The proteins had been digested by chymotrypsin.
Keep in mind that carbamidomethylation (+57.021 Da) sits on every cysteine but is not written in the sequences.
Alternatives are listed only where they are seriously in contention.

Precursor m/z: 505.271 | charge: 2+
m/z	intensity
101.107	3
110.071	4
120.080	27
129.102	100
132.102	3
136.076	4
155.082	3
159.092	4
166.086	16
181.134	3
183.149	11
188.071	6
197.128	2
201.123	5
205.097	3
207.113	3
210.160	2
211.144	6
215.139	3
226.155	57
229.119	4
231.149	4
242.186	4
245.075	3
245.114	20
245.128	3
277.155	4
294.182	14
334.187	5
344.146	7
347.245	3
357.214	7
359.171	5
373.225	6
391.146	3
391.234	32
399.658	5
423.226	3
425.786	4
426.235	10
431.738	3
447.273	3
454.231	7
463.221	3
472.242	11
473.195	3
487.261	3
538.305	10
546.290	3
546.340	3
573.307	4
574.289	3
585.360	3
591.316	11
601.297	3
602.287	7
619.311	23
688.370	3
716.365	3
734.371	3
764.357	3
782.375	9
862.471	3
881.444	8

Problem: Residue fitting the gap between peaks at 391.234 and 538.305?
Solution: Here the gap is 147.071, a match for phenylalanine (F) with its residue mass of 147.068.

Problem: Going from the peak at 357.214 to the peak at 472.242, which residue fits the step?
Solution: The spacing of 115.028 matches aspartate (D), whose residue mass is 115.027.

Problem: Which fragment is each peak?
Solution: 391.234 is y3, 120.080 is Imm-F, 619.311 is b5, 166.086 is y1, 294.182 is y2, 472.242 is b4, 591.316 is a5, 538.305 is y4, 782.375 is y6, 881.444 is y7, 357.214 is b3, 602.287 is b5-NH3, 344.146 is int. VED, 454.231 is b4-H2O, 373.225 is y3-H2O, 211.144 is b2-NH3, 277.155 is y2-NH3, 716.365 is b6, 764.357 is y6-H2O, 101.107 is a1, 601.297 is b5-H2O, 688.370 is a6, 210.160 is b2-H2O

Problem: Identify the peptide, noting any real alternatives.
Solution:
  KVEDFPKF (almost certain, 99%)

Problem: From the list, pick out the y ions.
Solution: y1, y2, y3, y4, y6 and y7.

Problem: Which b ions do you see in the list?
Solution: b3, b4, b5 and b6.